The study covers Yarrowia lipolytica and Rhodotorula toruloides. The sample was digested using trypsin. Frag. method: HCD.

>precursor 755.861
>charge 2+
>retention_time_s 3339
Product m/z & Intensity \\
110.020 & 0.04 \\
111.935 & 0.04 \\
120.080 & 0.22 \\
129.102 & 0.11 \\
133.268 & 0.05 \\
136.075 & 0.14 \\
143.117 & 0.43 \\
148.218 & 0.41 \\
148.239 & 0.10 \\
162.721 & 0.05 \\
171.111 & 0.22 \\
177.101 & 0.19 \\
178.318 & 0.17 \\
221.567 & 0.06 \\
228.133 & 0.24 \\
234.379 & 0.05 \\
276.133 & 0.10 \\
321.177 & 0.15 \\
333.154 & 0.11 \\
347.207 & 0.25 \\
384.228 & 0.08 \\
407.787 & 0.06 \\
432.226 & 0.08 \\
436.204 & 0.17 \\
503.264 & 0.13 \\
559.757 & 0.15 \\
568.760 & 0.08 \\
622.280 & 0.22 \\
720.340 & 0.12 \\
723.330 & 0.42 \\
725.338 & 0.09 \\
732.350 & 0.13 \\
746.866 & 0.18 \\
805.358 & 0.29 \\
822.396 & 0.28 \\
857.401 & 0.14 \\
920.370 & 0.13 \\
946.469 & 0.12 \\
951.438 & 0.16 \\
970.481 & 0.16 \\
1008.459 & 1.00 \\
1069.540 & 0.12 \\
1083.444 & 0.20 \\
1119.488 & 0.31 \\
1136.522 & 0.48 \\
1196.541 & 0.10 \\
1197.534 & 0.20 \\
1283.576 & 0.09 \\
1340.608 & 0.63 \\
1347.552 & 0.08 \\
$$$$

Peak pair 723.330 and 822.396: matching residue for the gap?
Here the gap is 99.066, a match for valine (V) with its residue mass of 99.068.

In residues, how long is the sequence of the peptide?
Residues: 14.

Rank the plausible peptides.
AVGFQGEVTWDSSK
ID confidence: secure, 99%

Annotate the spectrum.
m/z 120.080: immonium F
m/z 129.102: y1-H2O
m/z 143.117: a2
m/z 171.111: b2
m/z 228.133: b3
m/z 276.133: FQ internal
m/z 321.177: y3
m/z 333.154: GFQ internal
m/z 432.226: VGFQ internal
m/z 436.204: y4
m/z 503.264: b5
m/z 559.757: y10-H2O(2+)
m/z 568.760: y10(2+)
m/z 622.280: y5
m/z 720.340: y13(2+)
m/z 723.330: y6
m/z 746.866: precursor-H2O(2+)
m/z 805.358: y7-NH3
m/z 822.396: y7
m/z 951.438: y8
m/z 1008.459: y9
m/z 1119.488: y10-NH3
m/z 1136.522: y10
m/z 1283.576: y11
m/z 1340.608: y12